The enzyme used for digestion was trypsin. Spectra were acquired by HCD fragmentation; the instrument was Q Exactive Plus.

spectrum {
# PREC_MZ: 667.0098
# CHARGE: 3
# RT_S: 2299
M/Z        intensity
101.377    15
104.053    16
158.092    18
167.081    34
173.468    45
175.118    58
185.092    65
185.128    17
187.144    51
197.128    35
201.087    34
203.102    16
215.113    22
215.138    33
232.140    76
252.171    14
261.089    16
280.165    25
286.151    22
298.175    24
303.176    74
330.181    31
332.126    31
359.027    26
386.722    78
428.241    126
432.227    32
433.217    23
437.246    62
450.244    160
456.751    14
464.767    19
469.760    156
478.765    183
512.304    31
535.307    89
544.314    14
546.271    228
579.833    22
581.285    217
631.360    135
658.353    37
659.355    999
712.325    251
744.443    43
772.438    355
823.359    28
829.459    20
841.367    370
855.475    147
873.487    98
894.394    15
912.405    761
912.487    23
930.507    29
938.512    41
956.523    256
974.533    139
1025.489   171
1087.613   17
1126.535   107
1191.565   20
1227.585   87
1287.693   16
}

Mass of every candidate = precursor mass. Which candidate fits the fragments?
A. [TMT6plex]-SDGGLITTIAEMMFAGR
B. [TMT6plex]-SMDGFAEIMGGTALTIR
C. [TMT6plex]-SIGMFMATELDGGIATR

Option: A; peptide: [TMT6plex]-SDGGLITTIAEMMFAGR. Matched b and y ion counts: 19 for A, 1 for B and 1 for C.

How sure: 99%
Peak assignments:
- 175.118: y1
- 232.140: y2
- 303.176: y3
- 450.244: y4
- 581.285: y5
- 712.325: y6
- 841.367: y7
- 912.405: y8
- 1025.489: y9
- 1126.535: y10
- 1227.585: y11
- 432.227: b2
- 546.271: b4
- 659.355: b5
- 772.438: b6
- 873.487: b7
- 974.533: b8
- 1087.613: b9
- 1287.693: b11
- 158.092: y1-NH3
- 215.113: y2-NH3
- 286.151: y3-NH3
- 433.217: y4-NH3
- 823.359: y7-H2O
- 894.394: y8-H2O
- 855.475: b7-H2O
- 956.523: b8-H2O
- 631.360: a5
- 744.443: a6
- 185.092: internal-TT-H2O
- 185.128: internal-IA
- 187.144: internal-IT-CO
- 197.128: internal-IT-H2O
- 201.087: internal-AE
- 203.102: internal-TT
- 215.138: internal-IT
- 261.089: internal-EM
- 332.126: internal-AEM
- 104.053: Imm-M